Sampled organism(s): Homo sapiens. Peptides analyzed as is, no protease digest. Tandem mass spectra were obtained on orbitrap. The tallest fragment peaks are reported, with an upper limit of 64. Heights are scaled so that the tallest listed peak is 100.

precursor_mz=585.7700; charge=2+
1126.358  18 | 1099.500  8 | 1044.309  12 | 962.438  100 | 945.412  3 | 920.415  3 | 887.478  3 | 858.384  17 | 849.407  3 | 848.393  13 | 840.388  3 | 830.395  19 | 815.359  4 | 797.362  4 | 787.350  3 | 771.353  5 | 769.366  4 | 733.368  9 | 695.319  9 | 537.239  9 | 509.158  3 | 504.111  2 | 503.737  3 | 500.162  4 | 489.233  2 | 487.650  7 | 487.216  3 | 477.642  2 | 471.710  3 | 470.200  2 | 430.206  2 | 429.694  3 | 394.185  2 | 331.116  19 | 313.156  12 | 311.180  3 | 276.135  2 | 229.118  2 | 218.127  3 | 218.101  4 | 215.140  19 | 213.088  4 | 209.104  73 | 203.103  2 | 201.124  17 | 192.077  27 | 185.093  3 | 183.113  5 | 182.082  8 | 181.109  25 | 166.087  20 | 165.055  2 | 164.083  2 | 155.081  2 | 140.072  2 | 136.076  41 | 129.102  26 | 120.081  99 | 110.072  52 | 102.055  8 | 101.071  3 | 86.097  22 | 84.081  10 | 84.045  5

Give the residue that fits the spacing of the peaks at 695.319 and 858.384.
Here the gap is 163.065, a match for tyrosine (Y) with its residue mass of 163.063.

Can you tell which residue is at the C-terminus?
Phenylalanine, F.

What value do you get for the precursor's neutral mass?
(m/z − 1.00728) × 2 = 1169.525 Da.

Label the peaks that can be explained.
y1 +F = 166.087 | y2 +F = 313.156 | y5 +RTY = 733.368 | y6 +D = 848.393 | y7 +N = 962.438 | y8 +H = 1099.500 | b2 +AH = 209.104 | b6 = 695.319 | b7 +Y = 858.384 | b7^2 = 429.694 | y6-18 = 830.395 | y7-17 = 945.412 | b7-18 = 840.388 | a2 = 181.109 | Imm-H = 110.072 | Imm-F = 120.081 | Imm-Y = 136.076

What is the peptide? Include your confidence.
* AHNDRTYFF: 0.99

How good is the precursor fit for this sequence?
We calculate m/z 585.7700, so the error is 0.0 ppm.